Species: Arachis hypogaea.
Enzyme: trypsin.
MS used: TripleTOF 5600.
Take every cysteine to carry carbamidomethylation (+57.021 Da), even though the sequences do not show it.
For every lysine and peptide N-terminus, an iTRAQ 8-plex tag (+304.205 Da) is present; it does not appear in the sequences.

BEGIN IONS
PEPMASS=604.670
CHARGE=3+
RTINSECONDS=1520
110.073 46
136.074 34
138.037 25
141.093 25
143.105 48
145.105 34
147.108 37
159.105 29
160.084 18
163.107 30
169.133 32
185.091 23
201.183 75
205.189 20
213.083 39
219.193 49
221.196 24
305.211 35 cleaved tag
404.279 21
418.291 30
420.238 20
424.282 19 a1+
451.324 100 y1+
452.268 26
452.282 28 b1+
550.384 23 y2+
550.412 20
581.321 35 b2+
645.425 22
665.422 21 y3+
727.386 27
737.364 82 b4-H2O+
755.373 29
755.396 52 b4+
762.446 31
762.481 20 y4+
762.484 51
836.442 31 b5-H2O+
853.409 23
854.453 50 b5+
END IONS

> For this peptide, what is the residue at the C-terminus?
K, lysine.

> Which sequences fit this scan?
FESSVPVPDVK
Estimated probability: 0.99
Lower-ranked matches: none in contention

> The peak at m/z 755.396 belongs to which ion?
It is b4+ at m/z 755.396: the first 4 residues (FESS), charge 1+.